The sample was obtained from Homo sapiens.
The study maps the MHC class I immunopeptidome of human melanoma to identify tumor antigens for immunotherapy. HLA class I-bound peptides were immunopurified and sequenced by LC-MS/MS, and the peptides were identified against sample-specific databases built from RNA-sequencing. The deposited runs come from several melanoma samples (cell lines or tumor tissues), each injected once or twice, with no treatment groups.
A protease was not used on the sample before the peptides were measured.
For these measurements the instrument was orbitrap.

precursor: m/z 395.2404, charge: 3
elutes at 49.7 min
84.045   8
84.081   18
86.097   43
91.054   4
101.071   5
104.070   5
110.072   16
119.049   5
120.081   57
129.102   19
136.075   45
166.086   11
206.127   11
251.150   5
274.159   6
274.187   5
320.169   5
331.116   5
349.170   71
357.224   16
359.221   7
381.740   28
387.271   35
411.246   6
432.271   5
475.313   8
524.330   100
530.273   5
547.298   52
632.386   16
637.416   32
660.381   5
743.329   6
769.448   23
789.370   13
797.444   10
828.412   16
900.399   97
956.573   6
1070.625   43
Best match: RFKDIHVRL (secure)
PTMs: none
Formula: C54H90N18O12
Precursor mass error: +0.7 ppm
Backbone bonds with an ion: 4 of 8
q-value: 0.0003
Assigned peaks: y3 = 387.271, y4 = 524.330, y5 = 637.416, b3 = 432.271, b4 = 547.298, b5 = 660.381, b6 = 797.444, b4-17 = 530.273, a5 = 632.386, a6 = 769.448, internal-IH = 251.150, imm(K-17) = 84.081, imm(L/I) = 86.097, imm(H) = 110.072, imm(F) = 120.081